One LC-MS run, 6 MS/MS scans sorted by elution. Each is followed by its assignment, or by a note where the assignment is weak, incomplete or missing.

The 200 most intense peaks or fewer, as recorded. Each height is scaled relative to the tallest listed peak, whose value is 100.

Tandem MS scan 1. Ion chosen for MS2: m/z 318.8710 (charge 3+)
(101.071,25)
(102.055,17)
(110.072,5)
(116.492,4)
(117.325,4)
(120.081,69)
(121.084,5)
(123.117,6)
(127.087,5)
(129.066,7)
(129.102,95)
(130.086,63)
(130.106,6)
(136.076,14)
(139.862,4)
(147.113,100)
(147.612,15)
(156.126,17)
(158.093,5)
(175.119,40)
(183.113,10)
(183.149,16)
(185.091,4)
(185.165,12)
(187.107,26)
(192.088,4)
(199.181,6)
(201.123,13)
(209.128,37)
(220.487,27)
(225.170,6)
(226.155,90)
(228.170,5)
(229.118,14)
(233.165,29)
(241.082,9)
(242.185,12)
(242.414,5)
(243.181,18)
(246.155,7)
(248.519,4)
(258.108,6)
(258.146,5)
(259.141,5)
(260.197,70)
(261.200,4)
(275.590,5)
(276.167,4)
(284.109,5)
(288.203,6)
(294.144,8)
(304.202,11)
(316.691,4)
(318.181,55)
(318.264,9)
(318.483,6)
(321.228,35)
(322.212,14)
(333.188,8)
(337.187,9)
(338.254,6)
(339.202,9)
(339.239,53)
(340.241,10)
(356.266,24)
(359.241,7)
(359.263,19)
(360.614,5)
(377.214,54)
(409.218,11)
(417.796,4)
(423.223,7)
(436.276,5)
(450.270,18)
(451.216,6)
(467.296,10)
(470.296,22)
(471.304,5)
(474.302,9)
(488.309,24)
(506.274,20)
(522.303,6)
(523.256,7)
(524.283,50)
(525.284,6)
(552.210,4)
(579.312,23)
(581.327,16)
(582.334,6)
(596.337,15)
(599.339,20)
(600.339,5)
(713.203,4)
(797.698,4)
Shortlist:
  KPIQEVLK (99%)
Modifications: none | Chemical formula: C44H79N11O12 | Share of listed intensity explained: 51%
Fragment ions: imm Q (101.071); imm E (102.055); y1-H2O (129.102); y1-NH3 (130.086); y1-H2O 13C (130.106); y1 (147.113); int(EV-CO) (201.123); b2-NH3 (209.128); b2 (226.155); int(EV) (229.118); y2-H2O (242.185); int(QE) (258.108); y2 (260.197); y2 13C (261.200); b3-H2O (321.228); b3-NH3 (322.212); b6-H2O++ (339.202); b3 (339.239); b3 13C (340.241); y3 (359.263); b4-NH3 (450.270); b4 (467.296); y4-H2O (470.296); y4 (488.309); b5-NH3 (579.312); b5 (596.337); y5-NH3 (599.339); y5-NH3 13C (600.339)

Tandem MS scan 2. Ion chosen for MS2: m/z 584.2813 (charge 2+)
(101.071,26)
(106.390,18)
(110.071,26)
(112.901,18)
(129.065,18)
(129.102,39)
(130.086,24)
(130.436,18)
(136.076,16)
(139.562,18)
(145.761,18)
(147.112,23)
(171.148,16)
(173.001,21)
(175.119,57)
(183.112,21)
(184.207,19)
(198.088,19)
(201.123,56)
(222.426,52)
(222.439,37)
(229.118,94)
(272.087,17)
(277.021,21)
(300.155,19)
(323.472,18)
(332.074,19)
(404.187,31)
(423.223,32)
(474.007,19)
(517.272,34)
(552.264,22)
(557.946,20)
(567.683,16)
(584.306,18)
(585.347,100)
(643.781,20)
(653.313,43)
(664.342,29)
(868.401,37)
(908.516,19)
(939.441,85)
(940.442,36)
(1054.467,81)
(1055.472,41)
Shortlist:
  IDASQTEFEK (99%)
Modifications: none | Chemical formula: C50H78N12O20 | Share of listed intensity explained: 46%
Fragment ions: imm Q (101.071); y1-H2O (129.102); y1-NH3 (130.086); y1 (147.112); a2 (201.123); b2 (229.118); b3 (300.155); y3 (423.223); y4 (552.264); y5 (653.313); y7 (868.401); y8 (939.441); y8 13C (940.442); y9 (1054.467); y9 13C (1055.472)

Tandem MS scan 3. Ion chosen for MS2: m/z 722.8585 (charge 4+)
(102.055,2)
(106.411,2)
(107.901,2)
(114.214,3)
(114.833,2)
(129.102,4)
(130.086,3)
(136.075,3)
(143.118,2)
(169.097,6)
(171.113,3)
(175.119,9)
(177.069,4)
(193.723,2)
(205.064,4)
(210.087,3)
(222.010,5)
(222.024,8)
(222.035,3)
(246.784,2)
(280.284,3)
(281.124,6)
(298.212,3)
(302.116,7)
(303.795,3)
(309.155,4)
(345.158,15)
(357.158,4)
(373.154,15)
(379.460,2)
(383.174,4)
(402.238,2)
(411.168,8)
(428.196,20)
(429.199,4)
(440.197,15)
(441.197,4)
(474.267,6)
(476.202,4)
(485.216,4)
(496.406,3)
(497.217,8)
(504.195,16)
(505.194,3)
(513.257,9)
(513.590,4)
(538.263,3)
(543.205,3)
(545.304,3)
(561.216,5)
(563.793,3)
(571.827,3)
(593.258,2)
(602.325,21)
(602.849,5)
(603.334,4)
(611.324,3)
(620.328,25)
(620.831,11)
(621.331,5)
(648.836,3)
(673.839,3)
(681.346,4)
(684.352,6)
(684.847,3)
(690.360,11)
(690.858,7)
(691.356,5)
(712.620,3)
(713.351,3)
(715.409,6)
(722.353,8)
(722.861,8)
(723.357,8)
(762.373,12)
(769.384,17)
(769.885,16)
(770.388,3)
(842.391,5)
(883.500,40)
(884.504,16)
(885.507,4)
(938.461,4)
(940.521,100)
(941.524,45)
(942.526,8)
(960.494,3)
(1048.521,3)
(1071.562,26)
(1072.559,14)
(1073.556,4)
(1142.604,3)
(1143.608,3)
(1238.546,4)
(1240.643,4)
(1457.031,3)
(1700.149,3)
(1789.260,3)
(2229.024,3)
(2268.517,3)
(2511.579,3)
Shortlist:
  M(+15.99)GLERMGANSLERMGPAMGPALGAGIER (80%)
  MGLERM(+15.99)GANSLERMGPAMGPALGAGIER (5%)
  MGLERMGANSLERM(+15.99)GPAMGPALGAGIER (5%)
Fragment ions, taking the likeliest candidate: imm E (102.055); int(GL-CO) (143.118); int(PA) (169.097); int(GL) (171.113); y1 (175.119); a2 (177.069); b2 (205.064); int(MGPA) (357.158); y4 (474.267); y5 (545.304); y6 (602.325); y13-H2O++ (611.324); y13++ (620.328); y13++ 13C (620.831); y13++ 13C2 (621.331); y14++ (648.836); y7 (715.409); y9 (883.500); y9 13C (884.504); y9 13C2 (885.507); y10 (940.521); y10 13C (941.524); y10 13C2 (942.526); y11 (1071.562); y11 13C (1072.559); y11 13C2 (1073.556); y12 (1142.604); y12 13C (1143.608)

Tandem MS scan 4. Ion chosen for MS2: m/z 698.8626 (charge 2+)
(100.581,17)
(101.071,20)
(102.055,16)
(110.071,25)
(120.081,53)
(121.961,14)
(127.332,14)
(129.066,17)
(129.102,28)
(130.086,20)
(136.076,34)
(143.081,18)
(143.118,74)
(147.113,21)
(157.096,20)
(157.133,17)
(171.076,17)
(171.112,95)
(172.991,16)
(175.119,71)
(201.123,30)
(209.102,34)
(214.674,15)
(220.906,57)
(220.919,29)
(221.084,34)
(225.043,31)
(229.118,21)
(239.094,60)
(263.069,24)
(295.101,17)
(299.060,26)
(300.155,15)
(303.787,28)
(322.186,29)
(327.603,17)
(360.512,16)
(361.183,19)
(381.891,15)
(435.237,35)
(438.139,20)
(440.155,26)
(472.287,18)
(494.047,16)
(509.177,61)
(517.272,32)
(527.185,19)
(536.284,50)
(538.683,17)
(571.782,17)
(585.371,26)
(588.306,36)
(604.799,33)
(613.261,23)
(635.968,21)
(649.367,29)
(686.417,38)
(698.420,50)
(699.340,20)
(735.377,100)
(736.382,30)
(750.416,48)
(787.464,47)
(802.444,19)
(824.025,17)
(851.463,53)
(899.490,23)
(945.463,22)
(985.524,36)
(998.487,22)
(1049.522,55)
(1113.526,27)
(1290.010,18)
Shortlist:
  VALDM(+15.99)TTLTIM(+15.99)R (99%)
Modifications: oxidation on M5 and oxidation on M11 | Chemical formula: C58H105N15O20S2 | Share of listed intensity explained: 32%
Fragment ions: a2 (143.118); b2 (171.112); y1 (175.119); int(ALD) (300.155); y3 (435.237); y4-CH4SO (472.287); y4 (536.284); y5-CH4SO (585.371); y10-H2O++ (604.799); y5 (649.367); y6-CH4SO (686.417); y6 (750.416); y7-CH4SO (787.464); y7 (851.463); y9-CH4SO (1049.522); y9 (1113.526)

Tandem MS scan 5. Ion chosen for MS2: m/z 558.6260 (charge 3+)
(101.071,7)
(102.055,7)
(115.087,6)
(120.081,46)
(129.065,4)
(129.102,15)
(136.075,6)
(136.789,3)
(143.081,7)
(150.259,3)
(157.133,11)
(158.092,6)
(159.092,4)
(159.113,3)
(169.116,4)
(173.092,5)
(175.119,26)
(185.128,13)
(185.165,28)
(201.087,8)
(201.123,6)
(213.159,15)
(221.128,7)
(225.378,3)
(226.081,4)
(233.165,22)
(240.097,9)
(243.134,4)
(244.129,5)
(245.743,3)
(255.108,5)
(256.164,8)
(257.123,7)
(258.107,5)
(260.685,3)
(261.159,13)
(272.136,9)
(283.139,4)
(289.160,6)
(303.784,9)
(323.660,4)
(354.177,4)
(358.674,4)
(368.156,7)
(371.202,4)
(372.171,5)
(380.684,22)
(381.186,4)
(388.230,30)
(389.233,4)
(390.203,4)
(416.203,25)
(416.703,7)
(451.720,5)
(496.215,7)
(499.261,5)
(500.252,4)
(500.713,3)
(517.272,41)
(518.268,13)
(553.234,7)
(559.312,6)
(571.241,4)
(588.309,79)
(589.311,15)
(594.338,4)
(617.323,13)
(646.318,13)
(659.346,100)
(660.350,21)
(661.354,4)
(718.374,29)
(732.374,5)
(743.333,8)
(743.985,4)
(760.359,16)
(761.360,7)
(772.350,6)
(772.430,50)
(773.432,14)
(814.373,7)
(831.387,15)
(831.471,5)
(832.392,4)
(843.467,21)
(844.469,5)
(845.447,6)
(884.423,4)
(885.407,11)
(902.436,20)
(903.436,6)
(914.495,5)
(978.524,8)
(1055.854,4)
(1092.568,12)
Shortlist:
  FLEQQNAALAAEVNR (99%)
Modifications: none | Chemical formula: C72H116N22O24 | Share of listed intensity explained: 66%
Fragment ions: imm Q (101.071); imm E (102.055); int(AA-CO) (115.087); imm F (120.081); int(AA) (143.081); int(AL-CO) (157.133); y1-NH3 (158.092); int(AE-CO) (173.092); y1 (175.119); int(AL) (185.128); int(AE) (201.087); a2 (233.165); int(EQ-H2O) (240.097); int(LE) (243.134); int(AAL) (256.164); int(QQ) (257.123); int(EQ) (258.107); b2 (261.159); y2-NH3 (272.136); y2 (289.160); y3-NH3 (371.202); y3 (388.230); y3 13C (389.233); b3 (390.203); y4-H2O (499.261); b4-H2O (500.252); y4 (517.272); y5 (588.309); y5 13C (589.311); b5 (646.318); y6 (659.346); y6 13C (660.350); y6 13C2 (661.354); b6-NH3 (743.333); b6 (760.359); b6 13C (761.360); y7 (772.430); y7 13C (773.432); b7-NH3 (814.373); y8 (843.467); y8 13C (844.469); b8-H2O (884.423); b8-NH3 (885.407); b8 (902.436); b8 13C (903.436); y9 (914.495)
Likely interfering peptide: VLAGDKNFITAEELR (3+, m/z 559.31): b2 (213.159); y5 (617.323); y6 (718.374); b8 (845.447); y8 (978.524); y9 (1092.568)

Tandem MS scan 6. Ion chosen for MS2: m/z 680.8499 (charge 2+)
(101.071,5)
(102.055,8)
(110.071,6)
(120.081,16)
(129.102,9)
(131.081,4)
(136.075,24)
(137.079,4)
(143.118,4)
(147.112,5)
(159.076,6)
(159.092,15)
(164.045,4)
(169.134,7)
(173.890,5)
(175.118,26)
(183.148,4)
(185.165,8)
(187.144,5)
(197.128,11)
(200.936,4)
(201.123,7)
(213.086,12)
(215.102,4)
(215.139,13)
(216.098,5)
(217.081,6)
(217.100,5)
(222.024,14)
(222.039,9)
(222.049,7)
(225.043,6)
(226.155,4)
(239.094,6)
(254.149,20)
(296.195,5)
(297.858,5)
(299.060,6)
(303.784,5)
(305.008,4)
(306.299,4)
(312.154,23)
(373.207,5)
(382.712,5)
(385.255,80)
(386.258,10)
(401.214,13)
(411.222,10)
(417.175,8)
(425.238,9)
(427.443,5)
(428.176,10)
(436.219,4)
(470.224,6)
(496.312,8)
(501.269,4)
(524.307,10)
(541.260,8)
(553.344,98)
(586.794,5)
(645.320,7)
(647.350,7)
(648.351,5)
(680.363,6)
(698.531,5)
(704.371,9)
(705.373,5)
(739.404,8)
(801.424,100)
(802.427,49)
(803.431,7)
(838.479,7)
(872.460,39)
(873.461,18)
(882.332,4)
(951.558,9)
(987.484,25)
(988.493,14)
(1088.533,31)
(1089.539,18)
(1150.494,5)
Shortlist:
  GTITDAPGFDPLR via the M+1 peak (90%)
Modifications: none | Chemical formula: C60H94N16O20 | Share of listed intensity explained: 56%
Fragment ions: imm F (120.081); a2 (131.081); b2 (159.076); y1 (175.118); int(TI-CO) (187.144); int(TI-H2O) (197.128); int(DP) (213.086); int(TI) (215.139); int(TD) (217.081); b3-H2O (254.149); b4 (373.207); y3 (385.255); y3 13C (386.258); y7++ (401.214); int(PGFD) (417.175); b5-H2O (470.224); b6-H2O (541.260); y5 (647.350); y5 13C (648.351); y6 (704.371); y6 13C (705.373); y7 (801.424); y7 13C (802.427); y7 13C2 (803.431); y8 (872.460); y8 13C (873.461); y9 (987.484); y9 13C (988.493); y10 (1088.533); y10 13C (1089.539)

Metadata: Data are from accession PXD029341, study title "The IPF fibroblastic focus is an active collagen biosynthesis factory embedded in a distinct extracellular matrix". Source species: Homo sapiens. Sample conditions: material: lung tissue, laser capture microdissected; clinical group: idiopathic pulmonary fibrosis. Digestion: trypsin. Instrument: Q Exactive HF (fragmentation by HCD).